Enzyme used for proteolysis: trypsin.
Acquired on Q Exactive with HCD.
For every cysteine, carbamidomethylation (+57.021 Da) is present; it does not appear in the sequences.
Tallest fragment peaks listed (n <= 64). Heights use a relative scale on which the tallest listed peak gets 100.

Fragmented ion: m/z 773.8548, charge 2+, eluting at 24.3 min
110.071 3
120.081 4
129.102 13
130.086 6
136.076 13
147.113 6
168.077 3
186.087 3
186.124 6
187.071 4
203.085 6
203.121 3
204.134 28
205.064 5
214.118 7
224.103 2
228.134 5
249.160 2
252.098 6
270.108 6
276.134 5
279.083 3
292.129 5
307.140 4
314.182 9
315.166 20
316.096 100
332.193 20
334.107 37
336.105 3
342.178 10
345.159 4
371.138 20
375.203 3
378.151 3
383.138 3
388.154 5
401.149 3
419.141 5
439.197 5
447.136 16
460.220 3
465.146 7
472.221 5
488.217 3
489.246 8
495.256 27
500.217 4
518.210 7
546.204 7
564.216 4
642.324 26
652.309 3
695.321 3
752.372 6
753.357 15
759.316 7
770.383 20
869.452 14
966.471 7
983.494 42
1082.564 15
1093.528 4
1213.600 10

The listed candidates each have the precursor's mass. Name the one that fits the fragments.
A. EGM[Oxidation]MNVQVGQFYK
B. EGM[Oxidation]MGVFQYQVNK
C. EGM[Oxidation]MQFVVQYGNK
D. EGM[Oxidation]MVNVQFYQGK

EGM[Oxidation]MVNVQFYQGK, option D. Count of matched b and y ions: 8 for A, 6 for B, 6 for C and 14 for D.

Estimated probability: 0.99
Peaks accounted for:
316.10 → b3-H2O
983.49 → y8
334.11 → b3
204.13 → y2
495.26 → y4
642.32 → y5
315.17 → y3-NH3
332.19 → y3
770.38 → y6
447.14 → b4-H2O
1082.56 → y9
753.36 → y6-NH3
869.45 → y7
136.08 → imm Y
129.10 → y1-H2O
1213.60 → y10
342.18 → int NVQ
314.18 → y3-H2O
489.25 → int NVQF
759.32 → b7-H2O
546.20 → b5-H2O
966.47 → y8-NH3
214.12 → int VN
465.15 → b4
147.11 → y1
186.12 → y2-H2O
270.11 → b3-CH4SO
130.09 → y1-NH3
205.06 → int GM[Oxidation]
228.13 → int VQ
439.20 → int QFY
292.13 → int YQ
276.13 → int QF
120.08 → imm F
500.22 → b5-CH4SO
187.07 → b2
345.16 → int MVN
564.22 → b5
378.15 → int M[Oxidation]MV
401.15 → b4-CH4SO
336.11 → int GM[Oxidation]M
186.09 → int QG
375.20 → int VQF
279.08 → int M[Oxidation]M